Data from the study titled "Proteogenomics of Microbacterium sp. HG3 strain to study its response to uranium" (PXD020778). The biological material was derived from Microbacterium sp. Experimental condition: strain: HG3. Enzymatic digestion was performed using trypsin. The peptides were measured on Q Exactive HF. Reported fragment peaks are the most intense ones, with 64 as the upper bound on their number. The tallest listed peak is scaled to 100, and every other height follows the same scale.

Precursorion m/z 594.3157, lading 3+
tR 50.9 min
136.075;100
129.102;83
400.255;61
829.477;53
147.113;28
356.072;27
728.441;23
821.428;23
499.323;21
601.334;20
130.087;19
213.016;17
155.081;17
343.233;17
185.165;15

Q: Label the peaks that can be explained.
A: 147.11 (y1 +K); 343.23 (y3 +PV); 400.26 (y4 +G); 499.32 (y5 +V); 728.44 (y7 +TQ); 829.48 (y8 +T); 601.33 (b5); 821.43 (b7 +YG); 129.10 (y1-H2O); 130.09 (y1-NH3); 155.08 (internal GP); 136.08 (immonium Y)

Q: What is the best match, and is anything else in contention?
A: KMVIEYGMTTQVGPVK 99%